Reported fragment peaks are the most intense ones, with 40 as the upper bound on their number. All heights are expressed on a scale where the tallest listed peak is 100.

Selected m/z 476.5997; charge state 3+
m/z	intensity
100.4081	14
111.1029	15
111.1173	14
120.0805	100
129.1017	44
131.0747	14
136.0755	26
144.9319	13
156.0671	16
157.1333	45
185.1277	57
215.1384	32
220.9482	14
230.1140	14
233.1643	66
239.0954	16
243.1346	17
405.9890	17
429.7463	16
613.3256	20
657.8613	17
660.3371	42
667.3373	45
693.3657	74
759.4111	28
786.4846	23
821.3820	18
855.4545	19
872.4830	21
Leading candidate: LAIEEIVENNKR - highly likely
Mods: none
Elemental formula: C61H106N18O21
Calculated mass: 1426.7780 Da
Intensity explained: 29%
Stretches of unproven order: I3-E5, E8-R12
Identified fragments:
100.4081	14	?
111.1029	15	?
111.1173	14	?
120.0805	100	?
129.1017	44	?
131.0747	14	?
136.0755	26	?
144.9319	13	?
156.0671	16	?
157.1333	45	a2
185.1277	57	b2
215.1384	32	?
220.9482	14	?
230.1140	14	?
233.1643	66	?
239.0954	16	?
243.1346	17	?
405.9890	17	?
429.7463	16	?
613.3256	20	y10-H2O(2+)
657.8613	17	y11(2+)
660.3371	42	y5
667.3373	45	?
693.3657	74	?
759.4111	28	y6
786.4846	23	?
821.3820	18	?
855.4545	19	y7-NH3
872.4830	21	y7

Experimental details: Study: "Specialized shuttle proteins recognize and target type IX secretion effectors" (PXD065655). In terms of species, the sample is from Flavobacterium johnsoniae. Experimental condition: strain: CJ1827 (streptomycin-resistant derivative of ATCC 17061); material: cell lysate; medium: Casitone Yeast Extract (CYE); extract: anti-GFP co-immunoprecipitation after DSSO cross-linking. Enzyme: trypsin. The spectra were recorded on Q Exactive Plus. These are deconvoluted peaks, so an ion of higher charge, the precursor included, can appear at its 1+ m/z.